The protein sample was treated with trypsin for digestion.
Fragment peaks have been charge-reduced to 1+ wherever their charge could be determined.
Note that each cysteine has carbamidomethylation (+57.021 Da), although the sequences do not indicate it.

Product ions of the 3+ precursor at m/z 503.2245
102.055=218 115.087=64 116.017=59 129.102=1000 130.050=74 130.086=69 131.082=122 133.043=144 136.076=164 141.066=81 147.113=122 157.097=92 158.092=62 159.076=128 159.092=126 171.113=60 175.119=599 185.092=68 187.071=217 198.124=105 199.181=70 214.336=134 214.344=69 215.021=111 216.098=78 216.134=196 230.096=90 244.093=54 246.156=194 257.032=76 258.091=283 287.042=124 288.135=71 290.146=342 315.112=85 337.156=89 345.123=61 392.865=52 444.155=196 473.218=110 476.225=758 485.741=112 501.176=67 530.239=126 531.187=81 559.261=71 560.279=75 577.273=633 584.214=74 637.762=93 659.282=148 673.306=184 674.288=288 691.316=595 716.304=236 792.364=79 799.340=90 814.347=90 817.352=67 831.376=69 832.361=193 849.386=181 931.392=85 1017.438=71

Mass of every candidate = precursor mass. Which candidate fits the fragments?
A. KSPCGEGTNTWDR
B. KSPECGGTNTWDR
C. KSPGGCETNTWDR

Option A, KSPCGEGTNTWDR.

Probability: 0.99
Explained peaks:
102.055  E immonium
131.082  int. GT-CO
133.043  C(cam) immonium
141.066  int. GT-H2O
157.097  b_3++
158.092  y_1-NH3
159.076  int. GT
159.092  W immonium
175.119  y_1
185.092  int. SP
187.071  int. GE
198.124  b_2-H2O
216.098  int. TN
216.134  b_2
230.096  int. PC-CO
244.093  int. GEG
258.091  int. PC
288.135  int. TW
290.146  y_2
315.112  int. PCG
337.156  y_5-H2O++
345.123  int. SPC
444.155  int. PCGE
473.218  b_4
476.225  y_3
501.176  int. PCGEG
530.239  b_5
559.261  y_4-H2O
577.273  y_4
637.762  y_11-H2O++
659.282  b_6
673.306  y_5-H2O
674.288  y_5-NH3
691.316  y_5
716.304  b_7
792.364  y_6
799.340  b_8-H2O
817.352  b_8
831.376  y_7-H2O
832.361  y_7-NH3
849.386  y_7
931.392  b_9
1017.438  y_9-H2O